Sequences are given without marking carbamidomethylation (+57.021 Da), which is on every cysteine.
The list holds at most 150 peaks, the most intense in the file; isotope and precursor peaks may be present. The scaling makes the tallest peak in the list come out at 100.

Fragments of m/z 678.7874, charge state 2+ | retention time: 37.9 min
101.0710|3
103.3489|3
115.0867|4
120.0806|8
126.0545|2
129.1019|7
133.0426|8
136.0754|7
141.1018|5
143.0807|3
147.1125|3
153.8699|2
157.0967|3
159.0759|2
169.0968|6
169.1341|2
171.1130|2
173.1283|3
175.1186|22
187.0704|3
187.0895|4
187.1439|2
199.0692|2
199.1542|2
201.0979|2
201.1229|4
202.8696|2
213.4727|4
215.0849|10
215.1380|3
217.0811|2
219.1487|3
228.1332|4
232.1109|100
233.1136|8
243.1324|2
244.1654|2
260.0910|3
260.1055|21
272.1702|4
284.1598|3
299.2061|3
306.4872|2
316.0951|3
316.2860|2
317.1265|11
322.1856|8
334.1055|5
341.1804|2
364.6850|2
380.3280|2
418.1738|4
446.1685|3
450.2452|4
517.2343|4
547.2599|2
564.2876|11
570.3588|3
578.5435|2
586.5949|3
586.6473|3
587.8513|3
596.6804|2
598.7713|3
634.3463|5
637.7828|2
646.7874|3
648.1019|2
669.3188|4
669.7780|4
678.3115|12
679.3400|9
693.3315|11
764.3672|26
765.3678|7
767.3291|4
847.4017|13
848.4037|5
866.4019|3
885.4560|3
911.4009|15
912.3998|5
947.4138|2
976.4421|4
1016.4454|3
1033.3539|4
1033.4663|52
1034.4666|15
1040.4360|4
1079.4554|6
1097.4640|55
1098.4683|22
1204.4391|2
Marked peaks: 175.12 y1, 322.19 y2, 450.25 y3, 564.29 y4, 693.33 y5, 764.37 y6, 911.40 y7, 1040.44 y8, 1097.46 y9, 598.77 y10^2, 260.11 b2, 317.13 b3, 446.17 b4, 547.26 y4-17, 847.40 y7-64, 976.44 y8-64, 1033.47 y9-64, 1079.46 y9-18, 133.04 a1, 232.11 a2, 418.17 a4, 646.79 parent-64^2, 669.78 parent-18^2, 129.10 internal VG-28, 157.10 internal VG, 159.08 internal GE-28, 187.07 internal GE, 316.10 internal GEM(ox)-18, 334.11 internal GEM(ox), 101.07 immonium Q, 120.08 immonium F, 233.11 a2 iso1, 765.37 y6 iso1, 848.40 y7-64 iso1, 912.40 y7 iso1, 1034.47 y9-64 iso1, 1098.47 y9 iso1
Top hit: CVGEM(ox)AENQFR
Reliability: confident
Monoisotopic mass: 1355.5598 Da; Precursor mass error: +0.3 ppm; Cleavages seen: 10 of 10; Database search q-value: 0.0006; Measured neutral mass: 1355.560 Da; Residues the ladder does not order: none

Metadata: The sample was digested using trypsin. Acquisition instrument: Q Exactive HF.